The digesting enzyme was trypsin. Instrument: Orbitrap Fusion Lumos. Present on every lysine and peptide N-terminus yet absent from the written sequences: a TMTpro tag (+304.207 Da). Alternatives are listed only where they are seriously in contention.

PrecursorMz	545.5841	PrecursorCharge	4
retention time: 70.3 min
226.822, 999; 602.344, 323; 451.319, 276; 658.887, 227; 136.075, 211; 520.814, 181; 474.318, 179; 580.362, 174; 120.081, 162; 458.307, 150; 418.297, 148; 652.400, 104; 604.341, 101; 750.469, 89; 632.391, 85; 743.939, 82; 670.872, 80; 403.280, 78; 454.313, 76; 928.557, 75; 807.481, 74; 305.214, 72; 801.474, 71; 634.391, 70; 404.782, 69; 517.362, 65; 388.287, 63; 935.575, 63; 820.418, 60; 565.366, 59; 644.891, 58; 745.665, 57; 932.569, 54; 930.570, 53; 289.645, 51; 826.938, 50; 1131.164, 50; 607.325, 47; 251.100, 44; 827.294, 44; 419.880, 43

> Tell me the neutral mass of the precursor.
2178.307 Da, found by subtracting 1.00728 from the m/z and multiplying the difference by 4.

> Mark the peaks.
451.32 y1
580.36 y2
750.47 y4
520.81 b4(2+)
602.34 b5(2+)
658.89 b6(2+)
743.94 b8(2+)
136.08 imm. Y
305.21 tag ion

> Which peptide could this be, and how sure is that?
STDKYLIGLEK
Match probability: 99%
Could also be: none in contention

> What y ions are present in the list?
y1, y2 and y4.

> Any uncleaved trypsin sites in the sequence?
1 altogether: after K4.

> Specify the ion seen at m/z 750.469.
The m/z 750.469 peak is y4, meaning the last 4 residues (GLEK), charge 1+.

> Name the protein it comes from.
HTH cro/C1-type domain-containing protein (Bd1749, Q6MM90), residues 120 to 130.